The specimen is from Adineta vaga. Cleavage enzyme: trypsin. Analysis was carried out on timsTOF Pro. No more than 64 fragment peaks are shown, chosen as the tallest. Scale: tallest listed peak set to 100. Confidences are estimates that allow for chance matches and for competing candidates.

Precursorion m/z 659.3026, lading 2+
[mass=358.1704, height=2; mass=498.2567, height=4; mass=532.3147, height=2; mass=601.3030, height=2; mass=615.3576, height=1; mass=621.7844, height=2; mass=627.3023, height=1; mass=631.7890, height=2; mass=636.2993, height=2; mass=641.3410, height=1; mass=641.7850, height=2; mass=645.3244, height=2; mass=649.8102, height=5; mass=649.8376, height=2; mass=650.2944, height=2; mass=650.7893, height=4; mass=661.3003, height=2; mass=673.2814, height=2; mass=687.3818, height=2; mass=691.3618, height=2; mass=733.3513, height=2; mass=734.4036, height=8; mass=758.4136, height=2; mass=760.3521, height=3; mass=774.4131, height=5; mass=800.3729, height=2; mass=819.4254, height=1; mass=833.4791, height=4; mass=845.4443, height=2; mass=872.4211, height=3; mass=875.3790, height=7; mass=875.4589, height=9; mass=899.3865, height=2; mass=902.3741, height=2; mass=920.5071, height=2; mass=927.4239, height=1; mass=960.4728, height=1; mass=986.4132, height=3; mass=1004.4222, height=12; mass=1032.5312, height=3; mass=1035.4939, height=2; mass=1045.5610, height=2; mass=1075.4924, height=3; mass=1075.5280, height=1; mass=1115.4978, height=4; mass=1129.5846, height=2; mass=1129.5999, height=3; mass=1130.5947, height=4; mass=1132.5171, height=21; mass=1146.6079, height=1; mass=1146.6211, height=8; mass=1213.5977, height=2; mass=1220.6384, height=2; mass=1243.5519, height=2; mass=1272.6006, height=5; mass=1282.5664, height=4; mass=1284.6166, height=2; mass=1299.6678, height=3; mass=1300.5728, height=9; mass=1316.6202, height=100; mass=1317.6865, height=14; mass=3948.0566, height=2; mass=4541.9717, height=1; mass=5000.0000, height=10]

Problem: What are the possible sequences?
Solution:
  GQKEDDFTYSK | very high, 99%

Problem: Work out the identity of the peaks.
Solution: 498.2567 -> y4, 621.7844 -> y10-H2O^2, 645.3244 -> y5, 650.2944 -> parent-H2O^2, 650.7893 -> parent-NH3^2, 673.2814 -> b6, 760.3521 -> y6, 875.3790 -> y7, 986.4132 -> y8-H2O, 1004.4222 -> y8, 1115.4978 -> y9-NH3, 1132.5171 -> y9, 1243.5519 -> y10-NH3

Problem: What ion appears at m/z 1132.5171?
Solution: m/z 1132.5171 is assigned as y9, that is, the last 9 residues (KEDDFTYSK), charge 1+.

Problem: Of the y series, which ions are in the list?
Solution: y4, y5, y6, y7, y8 and y9.